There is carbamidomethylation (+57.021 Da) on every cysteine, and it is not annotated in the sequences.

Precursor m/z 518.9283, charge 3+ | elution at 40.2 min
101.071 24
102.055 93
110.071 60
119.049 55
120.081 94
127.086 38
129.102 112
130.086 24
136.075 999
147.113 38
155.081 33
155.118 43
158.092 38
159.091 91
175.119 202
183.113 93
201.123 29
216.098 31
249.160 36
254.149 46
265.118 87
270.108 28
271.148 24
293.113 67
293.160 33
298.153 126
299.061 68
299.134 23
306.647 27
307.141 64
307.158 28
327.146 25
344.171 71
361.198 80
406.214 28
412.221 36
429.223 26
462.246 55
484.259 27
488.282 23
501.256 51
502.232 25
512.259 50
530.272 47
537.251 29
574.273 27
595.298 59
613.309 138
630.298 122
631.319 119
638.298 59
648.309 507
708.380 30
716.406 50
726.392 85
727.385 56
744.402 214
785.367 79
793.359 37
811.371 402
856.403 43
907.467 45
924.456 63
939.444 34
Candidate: KWNTTLYEGTWR (prob. 99%)
Monoisotopic mass: 1553.7627 Da
Precursor mass error: +0.3 ppm
Matched intensity: 71%
Protein's organism: Homo sapiens
Residues whose order the peaks leave open: K1-W2, E8-G9
Peak identities:
- 136.075: imm Y
- 648.309: y5
- 811.371: y6
- 744.402: b6
- 175.119: y1
- 613.309: b5-18
- 298.153: b2-17
- 630.298: y5-18
- 631.319: b5
- 102.055: imm E
- 159.091: imm W
- 265.118: YE-28 internal
- 726.392: b6-18
- 361.198: y2
- 344.171: y2-17
- 293.113: YE internal
- 924.456: y7
- 462.246: y3
- 501.256: y4-18
- 716.406: a6
- 512.259: b4-18
- 530.272: b4
- 907.467: b7
- 158.092: b2(2+)
- 793.359: y6-18
- 216.098: NT internal
- 307.158: b5-18(2+)
- 429.223: b3

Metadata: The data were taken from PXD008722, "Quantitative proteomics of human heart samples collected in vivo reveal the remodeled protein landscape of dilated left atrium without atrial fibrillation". Sample: Homo sapiens. Sample details: material: right atrium biopsy; clinical group: mitral valve regurgitation; fraction: 4. Proteins were subjected to digestion with trypsin. Instrument used: Q Exactive. Fragmentation used: HCD.